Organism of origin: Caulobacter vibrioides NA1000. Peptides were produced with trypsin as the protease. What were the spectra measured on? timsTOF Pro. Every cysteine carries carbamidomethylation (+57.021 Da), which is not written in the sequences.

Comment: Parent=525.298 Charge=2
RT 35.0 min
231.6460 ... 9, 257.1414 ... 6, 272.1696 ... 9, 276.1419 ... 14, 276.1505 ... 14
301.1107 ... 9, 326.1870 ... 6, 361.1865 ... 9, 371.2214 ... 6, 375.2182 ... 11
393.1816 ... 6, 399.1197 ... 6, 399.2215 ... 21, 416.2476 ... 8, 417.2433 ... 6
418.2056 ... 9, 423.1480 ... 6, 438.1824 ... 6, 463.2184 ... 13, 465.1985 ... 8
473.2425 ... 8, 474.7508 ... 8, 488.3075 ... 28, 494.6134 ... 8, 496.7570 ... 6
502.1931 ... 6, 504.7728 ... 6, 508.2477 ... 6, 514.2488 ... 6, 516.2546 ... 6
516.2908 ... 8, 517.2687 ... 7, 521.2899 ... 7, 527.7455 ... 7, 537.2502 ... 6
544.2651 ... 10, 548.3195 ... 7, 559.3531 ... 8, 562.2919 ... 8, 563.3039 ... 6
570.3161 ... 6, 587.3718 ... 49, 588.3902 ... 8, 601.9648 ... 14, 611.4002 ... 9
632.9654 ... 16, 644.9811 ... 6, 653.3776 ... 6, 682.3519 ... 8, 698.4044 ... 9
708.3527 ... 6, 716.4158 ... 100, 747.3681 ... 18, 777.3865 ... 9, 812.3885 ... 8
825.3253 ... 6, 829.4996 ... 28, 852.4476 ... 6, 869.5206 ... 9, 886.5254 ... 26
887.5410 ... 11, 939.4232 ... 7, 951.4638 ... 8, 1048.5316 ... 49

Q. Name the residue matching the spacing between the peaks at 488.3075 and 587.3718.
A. A residue mass of 99.0684, that of valine (V), matches the observed gap of 99.0643.

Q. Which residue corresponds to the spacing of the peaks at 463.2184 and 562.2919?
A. Difference 99.0735, in line with valine (V) (residue mass 99.0684).

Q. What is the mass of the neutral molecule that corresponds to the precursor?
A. 1048.581 Da, which is the difference m/z − 1.00728 multiplied by 2.

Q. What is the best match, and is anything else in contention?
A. YGIEVIVEK
Confidence: 99%
Next best: none found

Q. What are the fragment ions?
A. y2 = 276.1505, y3 = 375.2182, internal GIEV = 399.2215, b4 = 463.2184, y4 = 488.3075, precursor-H2O²⁺ = 516.2908, b5 = 562.2919, y5 = 587.3718, y6-H2O = 698.4044, y6 = 716.4158, y7 = 829.4996, y8 = 886.5254

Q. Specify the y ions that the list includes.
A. y2, y3, y4, y5, y6, y7 and y8.

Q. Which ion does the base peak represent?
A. You are looking at y6 at m/z 716.4158, which corresponds to the last 6 residues (EVIVEK), charge 1+.

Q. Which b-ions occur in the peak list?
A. b4 and b5.